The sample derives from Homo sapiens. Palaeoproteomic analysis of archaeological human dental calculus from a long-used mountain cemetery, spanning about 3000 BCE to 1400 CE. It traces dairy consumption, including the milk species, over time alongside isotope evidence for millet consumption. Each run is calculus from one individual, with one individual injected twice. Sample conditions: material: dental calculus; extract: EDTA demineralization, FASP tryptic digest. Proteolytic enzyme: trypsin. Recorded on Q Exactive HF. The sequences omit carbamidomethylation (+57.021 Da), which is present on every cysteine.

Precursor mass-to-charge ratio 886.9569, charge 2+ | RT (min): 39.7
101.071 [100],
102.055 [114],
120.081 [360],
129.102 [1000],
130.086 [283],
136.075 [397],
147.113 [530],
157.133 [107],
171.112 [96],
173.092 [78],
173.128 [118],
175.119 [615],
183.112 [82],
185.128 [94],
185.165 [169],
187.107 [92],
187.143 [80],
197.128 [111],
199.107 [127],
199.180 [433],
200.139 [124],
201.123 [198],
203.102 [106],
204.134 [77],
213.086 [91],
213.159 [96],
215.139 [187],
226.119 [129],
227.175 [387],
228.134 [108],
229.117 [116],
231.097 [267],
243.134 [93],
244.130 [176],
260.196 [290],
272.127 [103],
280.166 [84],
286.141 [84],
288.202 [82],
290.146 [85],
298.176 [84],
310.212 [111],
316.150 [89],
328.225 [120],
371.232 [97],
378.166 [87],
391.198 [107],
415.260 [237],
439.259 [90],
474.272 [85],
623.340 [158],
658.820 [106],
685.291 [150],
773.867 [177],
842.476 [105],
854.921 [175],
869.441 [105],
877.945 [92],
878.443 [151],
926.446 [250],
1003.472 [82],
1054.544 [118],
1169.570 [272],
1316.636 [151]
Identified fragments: {"y1-H2O": 129.102, "y1": 147.113, "a2": 199.180, "imm(Y)": 136.075, "b2": 227.175, "imm(F)": 120.081, "y2": 260.196, "y1-NH3": 130.086, "y10": 1169.570, "int. TE": 231.097, "y8": 926.446, "int. LT": 215.139, "y13 2+": 773.867, "int. N[Deamidated]K": 244.130, "y5": 623.340, "precursor-NH3 2+": 878.443, "y11": 1316.636, "b3": 328.225, "y9": 1054.544, "imm(E)": 102.055, "b3-H2O": 310.212, "int. LT-H2O": 197.128, "int. FN[Deamidated]K": 391.198, "y11 2+": 658.820, "int. TE-CO": 203.102, "y3-H2O": 371.232, "int. EL": 243.134, "precursor-H2O 2+": 877.945, "int. TE-H2O": 213.086, "b4-H2O": 439.259, "int. TEF": 378.166, "int. LT-CO": 187.143}
Top hit: LLTEFN[Deamidated]KSTDAYELK (confidence 99%)
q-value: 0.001
Measured neutral mass: 1771.899 Da